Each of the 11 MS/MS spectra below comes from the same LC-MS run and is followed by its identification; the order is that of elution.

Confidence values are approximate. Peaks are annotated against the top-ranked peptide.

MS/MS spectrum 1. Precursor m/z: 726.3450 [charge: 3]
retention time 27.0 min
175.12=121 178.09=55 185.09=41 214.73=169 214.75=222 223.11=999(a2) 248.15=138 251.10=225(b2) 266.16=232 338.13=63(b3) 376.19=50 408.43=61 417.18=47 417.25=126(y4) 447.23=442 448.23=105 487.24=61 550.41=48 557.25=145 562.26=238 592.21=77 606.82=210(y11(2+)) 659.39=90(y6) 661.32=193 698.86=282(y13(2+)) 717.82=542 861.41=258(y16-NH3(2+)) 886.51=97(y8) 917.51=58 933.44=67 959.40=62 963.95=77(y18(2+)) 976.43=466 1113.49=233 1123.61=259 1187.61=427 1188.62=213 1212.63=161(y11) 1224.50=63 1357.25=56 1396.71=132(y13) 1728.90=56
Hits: {"SYSTNNNPSPNDNLNKGNVK": "90%"}
Protein match: PHAX domain-containing protein, putative (PF3D7_1021900, Q8IJI4); Measured neutral mass: 2176.013 Da; Residues the ladder does not order: S1-Y2, T4-N7, P8-S9, P10-D12, N13-L14, N15-K16, G17-K20

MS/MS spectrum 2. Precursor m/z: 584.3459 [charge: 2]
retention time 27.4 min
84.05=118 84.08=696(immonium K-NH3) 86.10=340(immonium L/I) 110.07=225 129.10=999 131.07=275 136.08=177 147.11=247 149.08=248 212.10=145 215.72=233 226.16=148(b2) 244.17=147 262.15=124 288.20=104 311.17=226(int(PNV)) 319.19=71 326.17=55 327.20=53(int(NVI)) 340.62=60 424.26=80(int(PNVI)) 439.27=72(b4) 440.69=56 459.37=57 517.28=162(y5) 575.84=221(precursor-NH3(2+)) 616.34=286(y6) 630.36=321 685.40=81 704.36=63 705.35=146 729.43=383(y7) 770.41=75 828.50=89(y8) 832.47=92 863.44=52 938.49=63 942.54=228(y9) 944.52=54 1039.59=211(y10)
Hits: {"KPNVIVSTPGR": "99%"}
Protein match: ATP-dependent RNA helicase DDX47, putative (PF3D7_0218400, O96264); Measured neutral mass: 1166.677 Da; Residues the ladder does not order: S7-R11

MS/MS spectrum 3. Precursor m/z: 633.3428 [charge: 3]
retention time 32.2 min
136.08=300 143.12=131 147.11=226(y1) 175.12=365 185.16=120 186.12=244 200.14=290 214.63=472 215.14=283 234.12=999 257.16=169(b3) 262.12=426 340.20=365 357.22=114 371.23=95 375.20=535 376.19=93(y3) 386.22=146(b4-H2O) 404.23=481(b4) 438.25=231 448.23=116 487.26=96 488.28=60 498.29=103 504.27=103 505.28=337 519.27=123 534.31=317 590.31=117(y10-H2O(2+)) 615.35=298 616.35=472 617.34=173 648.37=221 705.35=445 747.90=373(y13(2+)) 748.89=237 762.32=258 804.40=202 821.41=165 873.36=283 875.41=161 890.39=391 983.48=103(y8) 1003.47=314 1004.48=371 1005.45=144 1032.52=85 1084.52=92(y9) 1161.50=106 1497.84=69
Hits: {"AGKFPSLITHNDKINDK": "90%"}
Protein match: 60S ribosomal protein L1, putative (PF3D7_1441200, Q8IL58); Measured neutral mass: 1897.007 Da; Residues the ladder does not order: A1-K3, P5-I8, H10-I14, N15-D16

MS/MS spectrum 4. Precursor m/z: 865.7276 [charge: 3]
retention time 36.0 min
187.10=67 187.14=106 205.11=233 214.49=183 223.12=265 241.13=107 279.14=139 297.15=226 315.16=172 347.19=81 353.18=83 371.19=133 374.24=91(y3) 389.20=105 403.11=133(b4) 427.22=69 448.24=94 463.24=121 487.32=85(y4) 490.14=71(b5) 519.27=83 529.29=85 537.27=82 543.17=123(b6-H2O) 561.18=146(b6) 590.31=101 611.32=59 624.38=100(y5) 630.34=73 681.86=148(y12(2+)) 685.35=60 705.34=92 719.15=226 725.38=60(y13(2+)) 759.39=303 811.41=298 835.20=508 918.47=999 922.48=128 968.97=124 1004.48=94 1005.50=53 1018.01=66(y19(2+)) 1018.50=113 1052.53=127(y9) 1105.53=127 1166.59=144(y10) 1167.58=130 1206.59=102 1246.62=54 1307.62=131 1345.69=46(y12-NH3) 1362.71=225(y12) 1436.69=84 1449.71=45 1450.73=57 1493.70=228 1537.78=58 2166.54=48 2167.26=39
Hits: {"GDDDSAVNNNGSSPVNNQGEHIQVK": "90%"}
Protein match: Small ubiquitin-related modifier (PF3D7_0505800, Q8I444); Measured neutral mass: 2594.161 Da; Residues the ladder does not order: G1-D4, V7-S12, P14-V15, N17-E20, Q23-K25

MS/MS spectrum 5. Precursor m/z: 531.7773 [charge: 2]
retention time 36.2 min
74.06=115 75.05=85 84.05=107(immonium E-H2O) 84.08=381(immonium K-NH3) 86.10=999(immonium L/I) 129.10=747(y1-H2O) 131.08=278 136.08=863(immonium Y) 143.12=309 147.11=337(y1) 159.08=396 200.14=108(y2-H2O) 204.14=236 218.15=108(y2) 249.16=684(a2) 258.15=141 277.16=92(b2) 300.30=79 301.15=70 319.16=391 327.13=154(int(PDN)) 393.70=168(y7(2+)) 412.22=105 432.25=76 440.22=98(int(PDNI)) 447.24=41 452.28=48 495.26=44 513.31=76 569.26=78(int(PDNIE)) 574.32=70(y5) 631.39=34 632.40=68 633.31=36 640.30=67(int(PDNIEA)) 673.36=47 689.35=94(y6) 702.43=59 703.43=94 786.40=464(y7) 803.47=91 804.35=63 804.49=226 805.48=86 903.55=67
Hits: {"IYPDNIEAK": "98%"}
Protein match: Chaperone binding protein, putative (PF3D7_1334200, A0A5K1K963); Measured neutral mass: 1061.540 Da; Residues the ladder does not order: I1-Y2, N5-E7

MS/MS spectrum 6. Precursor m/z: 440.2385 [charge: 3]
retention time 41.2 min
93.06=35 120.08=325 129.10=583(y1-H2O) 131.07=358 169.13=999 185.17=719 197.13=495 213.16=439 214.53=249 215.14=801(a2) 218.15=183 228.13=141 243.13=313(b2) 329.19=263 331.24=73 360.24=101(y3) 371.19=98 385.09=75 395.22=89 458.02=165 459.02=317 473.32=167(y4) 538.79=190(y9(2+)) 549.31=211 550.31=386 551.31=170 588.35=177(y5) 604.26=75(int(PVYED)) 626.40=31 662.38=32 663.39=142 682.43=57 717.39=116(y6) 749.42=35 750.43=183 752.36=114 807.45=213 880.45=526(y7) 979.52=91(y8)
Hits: {"LEPVYEDLGRK": "99%"}
Protein match: Protein disulfide-isomerase (PF3D7_0827900, C0H4Y6); Measured neutral mass: 1317.694 Da; Residues the ladder does not order: L1-E2, G9-K11

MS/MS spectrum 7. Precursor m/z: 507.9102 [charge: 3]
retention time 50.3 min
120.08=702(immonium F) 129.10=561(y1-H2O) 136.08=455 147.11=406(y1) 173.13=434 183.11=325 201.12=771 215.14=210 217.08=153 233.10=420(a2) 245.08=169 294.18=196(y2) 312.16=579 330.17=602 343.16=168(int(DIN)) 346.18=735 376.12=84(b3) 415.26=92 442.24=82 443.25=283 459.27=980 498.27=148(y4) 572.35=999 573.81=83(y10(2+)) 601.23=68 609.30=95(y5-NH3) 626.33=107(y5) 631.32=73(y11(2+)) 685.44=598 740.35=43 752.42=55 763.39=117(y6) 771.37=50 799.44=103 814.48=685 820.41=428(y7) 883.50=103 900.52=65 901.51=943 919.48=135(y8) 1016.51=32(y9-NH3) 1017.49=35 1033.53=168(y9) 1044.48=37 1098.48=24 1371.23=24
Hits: {"MEDINVGHQGFFK": "99%"}
Protein match: Uncharacterized protein (PF3D7_0811600, Q8IAV1); Measured neutral mass: 1520.709 Da; Residues the ladder does not order: M1-E2, G10-F11
Probable second peptide in the scan: ISELLIGNR [z=2] - b2 201.12, b3 330.17, y3 346.18, b4 443.25, y4 459.27, y5 572.35, y6 685.44, y7 814.48, y8 901.51

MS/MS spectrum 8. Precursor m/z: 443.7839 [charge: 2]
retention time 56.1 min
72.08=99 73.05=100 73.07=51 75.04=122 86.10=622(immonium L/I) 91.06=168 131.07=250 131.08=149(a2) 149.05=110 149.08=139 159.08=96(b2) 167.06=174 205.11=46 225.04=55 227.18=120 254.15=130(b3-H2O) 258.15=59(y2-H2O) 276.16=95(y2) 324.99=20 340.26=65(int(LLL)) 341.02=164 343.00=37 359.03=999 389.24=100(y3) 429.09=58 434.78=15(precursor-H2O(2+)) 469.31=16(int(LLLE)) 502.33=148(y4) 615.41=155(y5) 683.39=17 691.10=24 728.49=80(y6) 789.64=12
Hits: {"GTLLLLEK": "99%"}
Protein match: Rhoptry neck protein 5 (PF3D7_0817700, C0H4V4); Measured neutral mass: 885.553 Da; Residues the ladder does not order: G1-T2, E7-K8

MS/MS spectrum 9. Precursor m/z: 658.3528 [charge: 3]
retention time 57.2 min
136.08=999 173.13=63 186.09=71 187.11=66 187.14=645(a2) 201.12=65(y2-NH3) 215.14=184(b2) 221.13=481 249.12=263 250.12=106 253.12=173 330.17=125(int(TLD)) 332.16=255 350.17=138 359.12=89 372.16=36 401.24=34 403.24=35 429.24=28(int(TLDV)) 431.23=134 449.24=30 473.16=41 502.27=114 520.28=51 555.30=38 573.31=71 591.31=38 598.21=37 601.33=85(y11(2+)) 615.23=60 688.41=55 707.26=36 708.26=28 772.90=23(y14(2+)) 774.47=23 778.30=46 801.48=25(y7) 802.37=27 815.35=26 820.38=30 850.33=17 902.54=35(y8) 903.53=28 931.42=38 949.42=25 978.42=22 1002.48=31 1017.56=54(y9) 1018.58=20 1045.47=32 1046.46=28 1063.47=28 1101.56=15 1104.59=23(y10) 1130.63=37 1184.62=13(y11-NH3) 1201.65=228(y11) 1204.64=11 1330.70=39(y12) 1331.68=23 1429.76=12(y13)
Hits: {"TITLDVEPSDTIENVKAK": "99%"}
Measured neutral mass: 1972.037 Da; Residues the ladder does not order: T1-I2, T3-L4, I12-K18

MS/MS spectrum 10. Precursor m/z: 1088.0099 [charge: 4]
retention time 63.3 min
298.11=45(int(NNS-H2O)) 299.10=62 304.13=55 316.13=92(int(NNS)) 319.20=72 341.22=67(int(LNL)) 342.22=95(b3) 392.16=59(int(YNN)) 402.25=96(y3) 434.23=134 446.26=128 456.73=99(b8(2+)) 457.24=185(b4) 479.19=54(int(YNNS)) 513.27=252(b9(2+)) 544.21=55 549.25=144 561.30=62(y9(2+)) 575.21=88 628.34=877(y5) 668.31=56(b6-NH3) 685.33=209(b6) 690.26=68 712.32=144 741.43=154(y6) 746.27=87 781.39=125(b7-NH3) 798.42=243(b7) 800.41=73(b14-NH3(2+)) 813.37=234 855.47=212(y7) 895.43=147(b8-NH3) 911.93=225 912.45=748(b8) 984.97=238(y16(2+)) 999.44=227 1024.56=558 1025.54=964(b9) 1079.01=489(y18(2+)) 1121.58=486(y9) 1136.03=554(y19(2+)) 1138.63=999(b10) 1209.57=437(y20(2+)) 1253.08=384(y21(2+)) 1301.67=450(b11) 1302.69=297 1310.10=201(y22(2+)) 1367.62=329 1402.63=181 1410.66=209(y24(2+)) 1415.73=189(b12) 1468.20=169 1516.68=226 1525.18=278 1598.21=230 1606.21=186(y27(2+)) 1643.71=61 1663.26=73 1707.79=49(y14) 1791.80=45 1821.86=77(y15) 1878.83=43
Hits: {"KNVDNNLNLLYNNSNNSFNSTFNQNQTDHENLPEQVR": "99%"}
Protein match: Rhoptry protein (PF3D7_1229300, Q8I5C6); Measured neutral mass: 4348.010 Da; Residues the ladder does not order: K1-V3, S14-N15, S20-T21, Q24-D28, H29-E30, P33-E34, Q35-R37

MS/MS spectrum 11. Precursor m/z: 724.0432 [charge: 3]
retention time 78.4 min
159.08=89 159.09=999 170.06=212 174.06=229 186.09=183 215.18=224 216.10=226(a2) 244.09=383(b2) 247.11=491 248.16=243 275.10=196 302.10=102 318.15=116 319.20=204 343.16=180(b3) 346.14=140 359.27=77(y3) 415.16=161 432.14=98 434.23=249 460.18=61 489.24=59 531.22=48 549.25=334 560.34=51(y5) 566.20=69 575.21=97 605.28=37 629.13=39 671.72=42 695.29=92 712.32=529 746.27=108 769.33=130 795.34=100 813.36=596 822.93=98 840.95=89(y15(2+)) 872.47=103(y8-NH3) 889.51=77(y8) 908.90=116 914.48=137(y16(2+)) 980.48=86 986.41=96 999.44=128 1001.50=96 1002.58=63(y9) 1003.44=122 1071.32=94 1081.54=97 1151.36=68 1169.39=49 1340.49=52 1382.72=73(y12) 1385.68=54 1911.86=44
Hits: {"NEVFNALNEHLESISNIVK": "90%"}
Protein match: MSP7-like protein (PF3D7_1334500, Q8IDY3); Measured neutral mass: 2169.108 Da; Residues the ladder does not order: N1-E2, N5-L7, N8-H10, E12-I14, S15-N16, I17-K19

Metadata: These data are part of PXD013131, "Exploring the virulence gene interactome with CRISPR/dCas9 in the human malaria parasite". The sample comes from Plasmodium falciparum 3D7. The study identifies proteins associated with var virulence gene regulatory elements in Plasmodium falciparum by targeting a tagged, catalytically inactive Cas9 to var promoters or introns, cross-linking, and immunoprecipitating chromatin for label-free proteomics. A non-targeted dCas9 strain served as background control, with replicate immunoprecipitations per strain. Peptides were produced with trypsin as the protease. For these measurements the instrument was Q Exactive HF-X and fragmentation was done by HCD.